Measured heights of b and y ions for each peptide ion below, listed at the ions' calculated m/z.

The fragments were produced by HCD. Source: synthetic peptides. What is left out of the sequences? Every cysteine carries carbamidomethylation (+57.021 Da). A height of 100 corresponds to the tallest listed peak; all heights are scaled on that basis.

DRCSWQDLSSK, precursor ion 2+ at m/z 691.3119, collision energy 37
147.113 <23.9> y1
234.145 <35.1> y2
272.135 <4.8> b2
321.177 <30.5> y3
353.142 <6.1> b5 2+
417.172 <2.7> b6 2+
432.166 <2.8> b3
434.261 <17.4> y4
474.685 <5.0> b7 2+
519.198 <10.7> b4
549.288 <7.2> y5
574.743 <1.9> b9 2+
633.798 <9.2> y10 2+
705.277 <17.3> b5
833.336 <25.1> b6
863.426 <1.9> y7
948.363 <100.0> b7
950.458 <2.1> y8
1061.447 <11.1> b8
1110.488 <1.1> y9
1148.479 <9.0> b9
1235.511 <4.6> b10

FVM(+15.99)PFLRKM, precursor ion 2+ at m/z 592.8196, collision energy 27
150.058 <8.6> y1
247.144 <17.2> b2
394.180 <30.4> b3
396.233 <4.0> y6 2+
469.751 <45.6> y7 2+
519.285 <8.5> y8 2+
791.460 <100.0> y6
938.495 <22.4> y7

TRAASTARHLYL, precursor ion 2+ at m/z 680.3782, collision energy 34
258.156 <43.5> b2
408.228 <34.3> b8 2+
476.757 <31.9> b9 2+
533.299 <28.1> b10 2+
614.831 <41.8> b11 2+
629.854 <22.6> y11 2+
960.526 <20.7> y8
1031.563 <30.7> y9
1102.600 <100.0> y10

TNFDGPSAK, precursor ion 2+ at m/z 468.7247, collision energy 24
147.113 <5.2> y1
216.098 <68.3> b2
218.150 <3.9> y2
305.182 <2.0> y3
361.179 <4.1> y7 2+
363.166 <6.1> b3
402.235 <7.2> y4
418.201 <4.2> y8 2+
459.256 <59.5> y5
478.193 <2.4> b4
535.215 <0.3> b5
574.283 <44.3> y6
719.299 <0.2> b7
721.352 <100.0> y7
790.337 <0.4> b8
835.394 <10.1> y8

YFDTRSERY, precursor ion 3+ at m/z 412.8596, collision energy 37
182.081 <8.1> y1
311.139 <0.7> b2
338.182 <8.9> y2
355.683 <3.3> y5 2+
406.206 <100.0> y6 2+
426.166 <0.5> b3
463.720 <17.9> y7 2+
467.225 <3.3> y3
528.249 <1.6> b8 2+
537.254 <24.1> y8 2+
554.257 <21.7> y4

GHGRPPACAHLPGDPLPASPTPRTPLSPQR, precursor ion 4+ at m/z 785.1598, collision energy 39
175.119 <17.4> y1
195.088 <12.0> b2
252.109 <1.4> b3
253.135 <0.7> b5 2+
400.230 <5.7> y3
408.210 <11.5> b4
417.195 <13.5> b8 2+
452.714 <17.3> b9 2+
487.262 <2.0> y4
502.279 <1.1> y14 3+
521.243 <38.4> b10 2+
526.304 <1.7> y9 2+
577.785 <8.9> b11 2+
625.354 <3.9> y11 2+
668.870 <3.6> y12 2+
673.353 <2.6> b7
697.399 <6.6> y6
704.389 <1.9> y13 2+
712.336 <3.2> b14 2+
745.406 <1.6> y21 3+
752.915 <27.4> y14 2+
798.447 <2.0> y7
809.457 <3.0> y15 2+
833.384 <6.5> b8
857.984 <100.0> y16 2+
904.421 <39.7> b9
915.497 <1.8> y17 2+
944.008 <2.6> y18 2+
992.534 <27.3> y19 2+
1041.479 <7.2> b10
1049.076 <2.2> y20 2+
1154.564 <3.6> b11
1443.761 <1.2> y27 2+

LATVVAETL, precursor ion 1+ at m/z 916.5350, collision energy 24
185.128 <0.8> b2
233.150 <5.0> y2
286.176 <6.9> b3
362.192 <3.2> y3
385.245 <41.3> b4
433.229 <5.9> y4
484.313 <87.3> b5
532.298 <36.5> y5
555.350 <61.3> b6
631.366 <8.9> y6
684.393 <100.0> b7
732.414 <9.9> y7
785.440 <83.1> b8
803.451 <1.2> y8

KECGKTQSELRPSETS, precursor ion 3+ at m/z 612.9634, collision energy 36
106.050 <100.0> y1
207.098 <57.3> y2
418.175 <9.3> b3
475.197 <10.1> b4
520.225 <11.4> y5
603.292 <25.8> b5
659.333 <22.9> b11 2+
676.326 <12.8> y6
751.375 <20.4> b13 2+
789.410 <33.6> y7
790.373 <60.2> y14 2+
815.896 <86.6> b14 2+
854.894 <44.5> y15 2+
866.420 <30.4> b15 2+
918.453 <18.0> y8
1005.485 <34.8> y9

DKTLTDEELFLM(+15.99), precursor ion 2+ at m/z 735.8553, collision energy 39
166.053 <100.0> y1
244.129 <8.4> b2
279.137 <45.3> y2
345.177 <6.1> b3
426.206 <4.8> y3
458.261 <4.8> b4
559.309 <3.4> b5
674.336 <3.7> b6
803.378 <3.3> b7
932.421 <8.2> b8
1045.505 <5.0> b9
1192.573 <1.4> b10

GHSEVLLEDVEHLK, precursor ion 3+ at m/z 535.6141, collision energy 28
147.113 <7.6> y1
195.088 <20.5> b2
260.197 <7.4> y2
282.120 <3.3> b3
312.161 <8.1> b6 2+
313.187 <6.0> y5 2+
368.703 <8.8> b7 2+
370.701 <9.4> y6 2+
397.256 <10.3> y3
411.162 <8.6> b4
433.224 <2.6> b8 2+
435.222 <13.6> y7 2+
490.738 <3.1> b9 2+
491.764 <18.9> y8 2+
510.231 <54.0> b5
526.298 <22.5> y4
548.306 <4.9> y9 2+
597.840 <2.1> y10 2+
623.315 <100.0> b6
625.367 <18.8> y5
662.361 <1.7> y11 2+
673.323 <4.7> b12 2+
705.877 <17.2> y12 2+
729.865 <2.8> b13 2+
736.399 <28.7> b7
740.394 <56.6> y6
869.436 <62.9> y7
980.468 <6.4> b9
982.520 <20.2> y8
1095.604 <2.3> y9
1208.579 <1.5> b11

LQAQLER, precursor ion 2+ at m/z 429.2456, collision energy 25
175.119 <3.7> y1
242.150 <26.0> b2
273.156 <0.6> y4 2+
304.162 <4.0> y2
308.674 <0.4> y5 2+
313.187 <3.8> b3
372.704 <4.5> y6 2+
417.246 <6.3> y3
441.246 <0.5> b4
545.304 <10.5> y4
554.330 <0.3> b5
616.341 <100.0> y5
683.372 <0.1> b6
744.400 <12.5> y6

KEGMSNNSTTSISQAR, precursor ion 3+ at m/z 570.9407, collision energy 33
175.119 <19.6> y1
231.127 <1.7> y4 2+
246.156 <7.9> y2
258.145 <3.8> b2
287.669 <2.2> y5 2+
374.215 <11.4> y3
381.166 <7.0> b7 2+
381.709 <1.4> y7 2+
424.682 <5.8> b8 2+
446.207 <8.4> b4
461.247 <100.0> y4
574.331 <41.5> y5
647.282 <14.9> b6
661.363 <70.6> y6
761.325 <14.7> b7
762.410 <58.6> y7
848.357 <8.5> b8
863.458 <22.3> y8
949.404 <4.5> b9
950.490 <4.3> y9
1137.484 <2.3> b11